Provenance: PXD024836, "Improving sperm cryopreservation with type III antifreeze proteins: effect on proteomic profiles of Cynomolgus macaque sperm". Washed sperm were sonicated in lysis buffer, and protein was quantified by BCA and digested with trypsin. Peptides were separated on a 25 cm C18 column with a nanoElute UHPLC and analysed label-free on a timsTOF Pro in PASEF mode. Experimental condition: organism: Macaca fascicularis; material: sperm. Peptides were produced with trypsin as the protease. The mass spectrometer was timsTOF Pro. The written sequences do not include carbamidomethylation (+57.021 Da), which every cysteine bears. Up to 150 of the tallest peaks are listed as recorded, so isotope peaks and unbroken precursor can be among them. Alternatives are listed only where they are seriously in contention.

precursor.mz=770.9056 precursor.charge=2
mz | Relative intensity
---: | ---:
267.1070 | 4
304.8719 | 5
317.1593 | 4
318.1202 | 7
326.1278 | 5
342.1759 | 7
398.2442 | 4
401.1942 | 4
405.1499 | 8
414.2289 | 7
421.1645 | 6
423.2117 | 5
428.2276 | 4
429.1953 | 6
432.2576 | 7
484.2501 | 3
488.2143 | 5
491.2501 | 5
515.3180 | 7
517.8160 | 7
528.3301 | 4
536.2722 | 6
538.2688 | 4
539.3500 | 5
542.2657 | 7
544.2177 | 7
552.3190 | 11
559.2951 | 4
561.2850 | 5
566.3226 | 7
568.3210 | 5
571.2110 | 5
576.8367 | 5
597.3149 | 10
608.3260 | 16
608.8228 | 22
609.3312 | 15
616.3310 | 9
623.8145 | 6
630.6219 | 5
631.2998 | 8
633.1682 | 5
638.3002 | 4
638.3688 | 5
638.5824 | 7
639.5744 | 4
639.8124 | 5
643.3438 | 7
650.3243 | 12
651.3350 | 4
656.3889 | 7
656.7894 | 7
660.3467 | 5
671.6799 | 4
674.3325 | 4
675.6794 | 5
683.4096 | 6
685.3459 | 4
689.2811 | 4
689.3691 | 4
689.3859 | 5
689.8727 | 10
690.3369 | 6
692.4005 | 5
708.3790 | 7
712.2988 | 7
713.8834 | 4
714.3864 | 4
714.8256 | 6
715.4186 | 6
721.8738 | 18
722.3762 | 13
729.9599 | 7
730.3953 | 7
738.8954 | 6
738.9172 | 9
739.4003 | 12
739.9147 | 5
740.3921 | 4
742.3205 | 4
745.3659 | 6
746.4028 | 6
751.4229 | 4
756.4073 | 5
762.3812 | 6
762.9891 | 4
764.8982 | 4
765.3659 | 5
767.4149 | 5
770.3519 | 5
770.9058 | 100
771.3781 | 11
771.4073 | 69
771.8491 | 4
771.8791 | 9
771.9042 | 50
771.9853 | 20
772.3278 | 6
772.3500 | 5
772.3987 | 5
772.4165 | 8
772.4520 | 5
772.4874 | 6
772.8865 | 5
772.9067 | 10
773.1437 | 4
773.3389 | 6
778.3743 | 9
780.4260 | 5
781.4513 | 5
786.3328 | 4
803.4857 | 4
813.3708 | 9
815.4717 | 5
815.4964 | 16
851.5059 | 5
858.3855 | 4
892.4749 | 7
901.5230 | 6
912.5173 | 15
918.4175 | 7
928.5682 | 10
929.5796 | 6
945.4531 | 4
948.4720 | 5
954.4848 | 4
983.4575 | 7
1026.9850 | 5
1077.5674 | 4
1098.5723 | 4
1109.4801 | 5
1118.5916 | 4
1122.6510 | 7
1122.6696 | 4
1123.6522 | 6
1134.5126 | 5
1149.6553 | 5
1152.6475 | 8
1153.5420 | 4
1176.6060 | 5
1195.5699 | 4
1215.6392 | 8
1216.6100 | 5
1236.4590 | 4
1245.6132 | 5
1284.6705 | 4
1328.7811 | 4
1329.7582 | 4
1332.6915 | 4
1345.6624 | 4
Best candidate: VPEPINLQWVM(+15.99)AK, strong, 90%
Chemical formula: C71H113N17O19S
Monoisotopic mass: 1539.8119 Da
Precursor error: -9.9 ppm
Intensity explained: 7%
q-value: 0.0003
Measured neutral mass: 1539.797 Da
Order not shown by the fragments: V1-E3, I5-Q8, V10-K13
Ions assigned: 608.8228 y10^2 13C, 608.3260 y10^2, 650.3243 y5, 738.9172 precursor-CH4SO^2, 1215.6392 y10, 746.4028 b7-NH3, 1118.5916 y9, 1077.5674 b9